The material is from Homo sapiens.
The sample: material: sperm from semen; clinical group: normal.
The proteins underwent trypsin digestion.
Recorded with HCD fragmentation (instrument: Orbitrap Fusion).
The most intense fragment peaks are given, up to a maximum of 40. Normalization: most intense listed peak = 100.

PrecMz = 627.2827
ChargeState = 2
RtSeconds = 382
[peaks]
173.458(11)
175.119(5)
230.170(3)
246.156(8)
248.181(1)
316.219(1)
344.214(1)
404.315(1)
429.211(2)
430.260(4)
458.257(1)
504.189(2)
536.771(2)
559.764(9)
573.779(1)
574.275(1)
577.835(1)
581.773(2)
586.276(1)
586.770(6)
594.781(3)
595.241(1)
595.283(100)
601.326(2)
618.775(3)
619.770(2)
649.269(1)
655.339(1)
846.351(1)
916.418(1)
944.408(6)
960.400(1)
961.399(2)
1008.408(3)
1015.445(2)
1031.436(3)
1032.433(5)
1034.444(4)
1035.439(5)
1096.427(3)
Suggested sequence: (tmt)-NNM(ox)NC(cam)EAR 90%
Modified residues: a TMT 6/10/11-plex tag on the N-terminus, oxidation on M3 and carbamidomethylation on C5 | Precursor error: +1.4 ppm | Explained intensity: 65%
Peak labels: y1 (175.119), cleaved tag (230.170), y2 (246.156), a1 (316.219), b1 (344.214), a2 (430.260), b2 (458.257), p-CH4SO++ (595.283), p-NH3++ (618.775), y5 (649.269), b4-CH4SO (655.339), y7-CH4SO (846.351), b6-CH4SO (944.408), b6 (1008.408), b7-CH4SO (1015.445)